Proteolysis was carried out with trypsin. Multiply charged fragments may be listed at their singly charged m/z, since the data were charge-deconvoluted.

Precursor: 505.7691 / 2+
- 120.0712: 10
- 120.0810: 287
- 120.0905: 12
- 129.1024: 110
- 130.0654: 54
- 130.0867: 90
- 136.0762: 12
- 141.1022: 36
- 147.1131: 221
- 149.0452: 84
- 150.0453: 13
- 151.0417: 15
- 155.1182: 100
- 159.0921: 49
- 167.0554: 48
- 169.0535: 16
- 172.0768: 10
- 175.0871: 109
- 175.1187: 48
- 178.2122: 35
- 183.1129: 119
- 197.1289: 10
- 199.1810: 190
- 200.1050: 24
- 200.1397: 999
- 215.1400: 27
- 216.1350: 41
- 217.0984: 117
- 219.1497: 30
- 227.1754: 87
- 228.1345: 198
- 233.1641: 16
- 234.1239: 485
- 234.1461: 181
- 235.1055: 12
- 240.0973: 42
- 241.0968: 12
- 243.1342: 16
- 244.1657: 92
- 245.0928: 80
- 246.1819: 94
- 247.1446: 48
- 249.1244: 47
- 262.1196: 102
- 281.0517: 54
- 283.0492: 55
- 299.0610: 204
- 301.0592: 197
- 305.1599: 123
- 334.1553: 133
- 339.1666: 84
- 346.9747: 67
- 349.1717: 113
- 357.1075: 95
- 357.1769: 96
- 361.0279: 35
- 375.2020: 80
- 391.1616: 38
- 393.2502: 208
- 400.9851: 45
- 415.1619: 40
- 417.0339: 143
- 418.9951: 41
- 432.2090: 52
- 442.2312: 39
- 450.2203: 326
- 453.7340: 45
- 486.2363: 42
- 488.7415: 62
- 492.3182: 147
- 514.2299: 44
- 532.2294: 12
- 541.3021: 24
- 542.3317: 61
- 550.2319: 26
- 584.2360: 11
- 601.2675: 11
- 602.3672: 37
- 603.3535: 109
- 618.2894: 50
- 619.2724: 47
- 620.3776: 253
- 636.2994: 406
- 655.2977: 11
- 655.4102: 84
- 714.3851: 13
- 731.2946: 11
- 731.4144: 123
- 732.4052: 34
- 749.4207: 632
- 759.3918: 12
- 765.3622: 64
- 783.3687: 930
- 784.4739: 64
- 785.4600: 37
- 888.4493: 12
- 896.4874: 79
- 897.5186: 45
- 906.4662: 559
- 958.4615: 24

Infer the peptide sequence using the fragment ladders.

Precursor m/z 505.7691, charge 2+, neutral mass 1009.524 Da.

Starting from water plus a proton (19.018), the y series reads from the C-terminus:
y1 147.1131: +128.0953 = K
y2 246.1819: +99.0688 = V
y3 393.2502: +147.0683 = F
y4 492.3182: +99.0680 = V
y5 620.3776: +128.0594 = Q
y6 749.4207: +129.0431 = E
y7 896.4874: +147.0667 = F
How far from the last y ion to MH+? 114.04 = N

b fragments, read from the N-terminus, starting with one proton (1.007):
b2 262.1196: +261.1123 = possibly F + N (order not shown)
b3 391.1616: +129.0420 = E
b5 618.2894: +227.1278 = possibly A + R, or L/I + N, or Q + V (order not shown)
b6 765.3622: +147.0728 = F
MH+ - H2O - last b ion: 227.16 = possibly A + R, or K + V (order not shown)

For the matched peptide, NFEQVFVK, the calculated mass is 1009.523 Da.

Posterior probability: 0.99
Explained peaks:
120.0810 → Imm-F
129.1024 → y(1)-H2O+
130.0867 → y(1)-NH3+
147.1131 → y(1)+
234.1239 → a(2)+
245.0928 → b(2)-NH3+
246.1819 → y(2)+
262.1196 → b(2)+
339.1666 → internal EQV-H2O
357.1769 → internal EQV
375.2020 → internal QVF
391.1616 → b(3)+
393.2502 → y(3)+
492.3182 → y(4)+
601.2675 → b(5)-NH3+
603.3535 → y(5)-NH3+
618.2894 → b(5)+
620.3776 → y(5)+
731.4144 → y(6)-H2O+
749.4207 → y(6)+
765.3622 → b(6)+
896.4874 → y(7)+